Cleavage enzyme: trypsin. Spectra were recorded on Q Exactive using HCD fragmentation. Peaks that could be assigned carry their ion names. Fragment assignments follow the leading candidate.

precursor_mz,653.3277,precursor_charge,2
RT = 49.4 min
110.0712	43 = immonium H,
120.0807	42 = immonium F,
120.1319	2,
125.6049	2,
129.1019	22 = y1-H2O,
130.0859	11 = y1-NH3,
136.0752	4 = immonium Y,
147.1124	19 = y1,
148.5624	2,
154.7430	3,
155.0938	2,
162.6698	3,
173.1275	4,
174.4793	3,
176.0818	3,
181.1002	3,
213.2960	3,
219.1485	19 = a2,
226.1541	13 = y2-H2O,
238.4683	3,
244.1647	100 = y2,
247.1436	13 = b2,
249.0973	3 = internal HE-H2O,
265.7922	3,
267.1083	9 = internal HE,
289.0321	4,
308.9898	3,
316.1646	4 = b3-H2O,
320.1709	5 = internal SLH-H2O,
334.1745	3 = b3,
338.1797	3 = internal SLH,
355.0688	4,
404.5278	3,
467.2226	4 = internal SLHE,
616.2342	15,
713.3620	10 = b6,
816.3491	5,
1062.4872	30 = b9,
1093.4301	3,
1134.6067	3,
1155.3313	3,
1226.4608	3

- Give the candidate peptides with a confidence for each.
  FVSLHEAYDPK
Estimated confidence: 0.98
Other possibilities: none

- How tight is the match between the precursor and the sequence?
  The deviation from the calculated m/z of 653.3273 is +0.6 ppm.

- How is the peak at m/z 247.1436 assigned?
  The ion b2 accounts for m/z 247.1436: the first 2 residues (FV), charge 1+.